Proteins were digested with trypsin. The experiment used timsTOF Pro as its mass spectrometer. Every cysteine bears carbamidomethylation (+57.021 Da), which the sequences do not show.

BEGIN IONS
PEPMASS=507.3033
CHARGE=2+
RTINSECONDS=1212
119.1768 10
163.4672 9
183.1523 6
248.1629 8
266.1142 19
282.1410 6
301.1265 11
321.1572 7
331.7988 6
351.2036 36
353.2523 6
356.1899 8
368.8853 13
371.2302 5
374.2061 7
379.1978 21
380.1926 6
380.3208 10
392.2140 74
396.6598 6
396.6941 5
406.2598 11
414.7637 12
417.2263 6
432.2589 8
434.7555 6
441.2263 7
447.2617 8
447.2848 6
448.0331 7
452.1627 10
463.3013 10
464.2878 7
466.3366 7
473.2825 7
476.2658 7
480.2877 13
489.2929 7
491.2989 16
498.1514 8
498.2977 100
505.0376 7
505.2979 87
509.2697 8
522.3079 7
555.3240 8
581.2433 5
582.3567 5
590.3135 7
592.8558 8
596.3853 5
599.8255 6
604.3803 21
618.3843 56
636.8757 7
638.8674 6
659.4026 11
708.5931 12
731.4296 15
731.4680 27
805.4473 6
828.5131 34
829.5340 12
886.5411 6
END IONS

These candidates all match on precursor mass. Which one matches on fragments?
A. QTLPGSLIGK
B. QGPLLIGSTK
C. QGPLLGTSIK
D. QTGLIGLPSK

B, that is, QGPLLIGSTK. Series b and y, matched ions: 0 for A, 7 for B, 5 for C and 0 for D.

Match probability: 0.99
Identified fragments: 248.1629 [y2+ +TK]; 392.2140 [y4+ +GS]; 505.2979 [y5+ +I]; 618.3843 [y6+ +L]; 731.4680 [y7+ +L]; 828.5131 [y8+ +P]; 414.7637 [y8++]; 374.2061 [y4-H2O+]; 434.7555 [y9-NH3++]; 266.1142 [b3-NH3+]; 379.1978 [b4-NH3+]; 491.2989 [b5-H2O+]; 604.3803 [b6-H2O+]; 498.2977 [p-H2O++]; 371.2302 [LIGS internal]